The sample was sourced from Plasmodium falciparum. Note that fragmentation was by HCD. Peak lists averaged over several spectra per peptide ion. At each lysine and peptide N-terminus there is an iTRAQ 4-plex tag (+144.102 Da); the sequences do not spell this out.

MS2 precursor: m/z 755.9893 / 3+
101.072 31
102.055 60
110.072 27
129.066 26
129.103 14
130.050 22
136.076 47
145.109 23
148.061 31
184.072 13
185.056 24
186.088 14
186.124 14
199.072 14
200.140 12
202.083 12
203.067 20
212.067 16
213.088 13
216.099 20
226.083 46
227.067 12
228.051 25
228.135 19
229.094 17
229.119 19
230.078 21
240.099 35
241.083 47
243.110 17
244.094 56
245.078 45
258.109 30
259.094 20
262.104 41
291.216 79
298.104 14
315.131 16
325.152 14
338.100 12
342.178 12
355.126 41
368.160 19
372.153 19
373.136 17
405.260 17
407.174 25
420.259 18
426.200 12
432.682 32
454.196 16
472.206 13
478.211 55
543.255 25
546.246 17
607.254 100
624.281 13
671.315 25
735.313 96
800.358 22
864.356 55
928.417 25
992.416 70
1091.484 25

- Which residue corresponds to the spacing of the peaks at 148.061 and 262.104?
  Difference 114.043, in line with asparagine (N) (residue mass 114.043).

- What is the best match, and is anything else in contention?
  M[+15.9949]DAEQEQVEENVQNEANE [almost certain]

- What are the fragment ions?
  101.072: Imm-Q; 102.055: Imm-E; 130.050: y1-H2O+; 145.109: intact tag; 148.061: y1+; 244.094: y2-H2O+; 245.078: y2-NH3+; 262.104: y2+; 315.131: y3-H2O+; 342.178: internal-NVQ; 355.126: internal-EEN-H2O; 372.153: internal-QNE; 373.136: internal-EEN; 407.174: b2+; 472.206: internal-VEEN; 478.211: b3+; 543.255: b4-CH4SO+; 607.254: b4+; 671.315: b5-CH4SO+; 735.313: b5+; 800.358: b6-CH4SO+; 864.356: b6+; 928.417: b7-CH4SO+; 992.416: b7+; 1091.484: b8+

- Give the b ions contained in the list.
  b2, b3, b4, b5, b6, b7 and b8.

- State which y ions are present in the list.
  y1 and y2.

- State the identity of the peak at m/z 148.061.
  mz=148.061; ion=y1+; description=the last residue (E), charge 1+